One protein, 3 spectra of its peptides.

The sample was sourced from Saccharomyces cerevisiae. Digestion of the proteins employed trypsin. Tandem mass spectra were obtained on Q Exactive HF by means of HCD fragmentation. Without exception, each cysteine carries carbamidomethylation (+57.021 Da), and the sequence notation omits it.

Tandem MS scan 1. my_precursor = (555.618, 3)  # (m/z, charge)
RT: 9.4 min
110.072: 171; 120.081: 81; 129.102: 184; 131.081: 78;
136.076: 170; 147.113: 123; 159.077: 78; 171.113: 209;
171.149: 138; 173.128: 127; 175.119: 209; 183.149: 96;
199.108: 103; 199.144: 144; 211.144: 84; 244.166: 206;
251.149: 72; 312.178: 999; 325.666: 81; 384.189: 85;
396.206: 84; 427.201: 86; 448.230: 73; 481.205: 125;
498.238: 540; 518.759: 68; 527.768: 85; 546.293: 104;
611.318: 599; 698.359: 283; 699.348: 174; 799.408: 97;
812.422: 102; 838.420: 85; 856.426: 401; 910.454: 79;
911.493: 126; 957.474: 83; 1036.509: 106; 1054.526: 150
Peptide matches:
#1 IPTGQNPTGTSIADHR (confident, 99%)
Ions assigned: 312.178 (y2), 611.318 (b6), 498.238 (y4), 856.426 (y8), 698.359 (y6), 171.113 (int. PT-CO), 175.119 (y1), 110.072 (imm(H)), 1036.509 (b11-H2O), 199.108 (int. PT), 799.408 (y7), 183.149 (a2), 427.201 (y3), 527.768 (y10^2), 838.420 (y8-H2O), 384.189 (int. PTGQ), 211.144 (b2), 957.474 (y9), 159.077 (int. TG), 131.081 (int. TG-CO), 518.759 (y10-H2O^2)

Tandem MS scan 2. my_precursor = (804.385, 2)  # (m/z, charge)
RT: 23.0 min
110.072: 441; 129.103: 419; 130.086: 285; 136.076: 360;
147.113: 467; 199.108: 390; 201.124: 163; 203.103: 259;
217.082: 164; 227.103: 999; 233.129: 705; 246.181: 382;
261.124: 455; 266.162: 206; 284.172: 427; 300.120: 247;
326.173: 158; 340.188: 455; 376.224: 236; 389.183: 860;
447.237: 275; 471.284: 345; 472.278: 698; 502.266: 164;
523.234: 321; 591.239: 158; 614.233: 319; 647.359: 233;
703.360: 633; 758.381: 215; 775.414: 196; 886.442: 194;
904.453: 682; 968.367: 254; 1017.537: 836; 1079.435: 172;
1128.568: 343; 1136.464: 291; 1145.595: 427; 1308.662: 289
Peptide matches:
#1 SDPYQLEQSLYHK (confident, 99%)
Ions assigned: 389.183 (int. PYQ), 1017.537 (y8), 233.129 (int. PY-CO), 904.453 (y7), 703.360 (y11^2), 147.113 (y1), 261.124 (int. PY), 110.072 (imm(H)), 1145.595 (y9), 284.172 (y2), 129.103 (y1-H2O), 136.076 (imm(Y)), 1128.568 (y9-NH3), 1308.662 (y10), 130.086 (y1-NH3), 447.237 (y3), 300.120 (b3), 758.381 (y6-NH3), 266.162 (y2-H2O), 775.414 (y6), 886.442 (y7-H2O), 502.266 (int. PYQL), 201.124 (int. SL), 591.239 (b5)

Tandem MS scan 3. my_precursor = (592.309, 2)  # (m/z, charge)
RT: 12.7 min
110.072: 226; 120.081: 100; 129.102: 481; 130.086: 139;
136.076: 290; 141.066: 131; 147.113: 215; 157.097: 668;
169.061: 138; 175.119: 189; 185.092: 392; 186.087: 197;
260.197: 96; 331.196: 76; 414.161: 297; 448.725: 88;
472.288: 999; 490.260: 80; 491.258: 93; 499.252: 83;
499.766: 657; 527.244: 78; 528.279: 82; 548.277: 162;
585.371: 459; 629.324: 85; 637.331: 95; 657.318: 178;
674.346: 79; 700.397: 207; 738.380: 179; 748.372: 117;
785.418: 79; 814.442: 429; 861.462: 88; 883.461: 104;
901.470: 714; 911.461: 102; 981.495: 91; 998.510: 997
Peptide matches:
#1 ANPSNDIPLSR (confident, 99%)
Ions assigned: 472.288 (y4), 901.470 (y8), 157.097 (int. PS-CO), 499.766 (y9^2), 585.371 (y5), 814.442 (y7), 185.092 (int. PS), 414.161 (int. PSND), 700.397 (y6), 186.087 (b2), 175.119 (y1), 548.277 (y10-NH3^2), 169.061 (b2-NH3), 883.461 (y8-H2O), 491.258 (y9-NH3^2), 981.495 (y9-NH3), 527.244 (int. PSNDI)

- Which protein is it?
  Aromatic/aminoadipate aminotransferase 1 (ARO8, P53090).

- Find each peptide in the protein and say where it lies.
  ANPSNDIPLSR (91-101), IPTGQNPTGTSIADHR (215-230), SDPYQLEQSLYHK (418-430).

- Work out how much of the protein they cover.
  Coverage 8% (40/500 residues).